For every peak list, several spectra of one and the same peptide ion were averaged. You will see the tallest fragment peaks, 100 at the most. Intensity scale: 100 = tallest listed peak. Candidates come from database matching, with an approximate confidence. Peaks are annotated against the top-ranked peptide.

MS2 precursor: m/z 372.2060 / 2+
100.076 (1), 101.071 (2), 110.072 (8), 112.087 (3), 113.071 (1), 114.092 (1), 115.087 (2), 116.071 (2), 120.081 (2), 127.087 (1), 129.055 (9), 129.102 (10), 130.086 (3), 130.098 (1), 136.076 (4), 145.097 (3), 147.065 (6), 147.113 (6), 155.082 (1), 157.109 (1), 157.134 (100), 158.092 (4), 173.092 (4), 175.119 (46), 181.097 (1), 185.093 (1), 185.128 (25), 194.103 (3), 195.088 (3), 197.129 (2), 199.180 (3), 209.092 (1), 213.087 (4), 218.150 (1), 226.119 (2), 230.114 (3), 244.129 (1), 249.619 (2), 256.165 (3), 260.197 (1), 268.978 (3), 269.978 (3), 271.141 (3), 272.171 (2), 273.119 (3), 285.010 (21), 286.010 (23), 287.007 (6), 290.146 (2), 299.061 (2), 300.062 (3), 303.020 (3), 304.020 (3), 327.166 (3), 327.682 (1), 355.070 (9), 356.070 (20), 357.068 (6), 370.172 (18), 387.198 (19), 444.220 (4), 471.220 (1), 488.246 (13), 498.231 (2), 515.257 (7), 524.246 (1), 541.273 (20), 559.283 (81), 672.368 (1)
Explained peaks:
| m/z | ion |
|---|---|
| 175.119 | y_1 |
| 290.146 | y_2 |
| 387.198 | y_3 |
| 488.246 | y_4 |
| 559.283 | y_5 |
| 672.368 | y_6 |
| 185.128 | b_2 |
| 256.165 | b_3 |
| 157.109 | y_1-H2O |
| 158.092 | y_1-NH3 |
| 273.119 | y_2-NH3 |
| 370.172 | y_3-NH3 |
| 471.220 | y_4-NH3 |
| 541.273 | y_5-H2O |
| 271.141 | y_5-H2O++ |
| 327.682 | y_6-H2O++ |
| 157.134 | a_2 |
| 145.097 | internal AT-CO |
| 155.082 | internal AT-H2O |
| 173.092 | internal AT |
| 185.093 | internal PD-CO |
| 213.087 | internal PD |
| 112.087 | imm. R-NH3 |
Call: AIATPDR (99%)
Modifications: none | Matched intensity: 64% | Cleavages seen: 6 of 6 | From protein: Cytochrome bo(3) ubiquinol oxidase subunit 2 (cyoA, P0ABJ1) | Taxon: Escherichia coli | Order not shown by the fragments: none

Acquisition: The sample was taken from Escherichia coli. Fragmentation mode: HCD.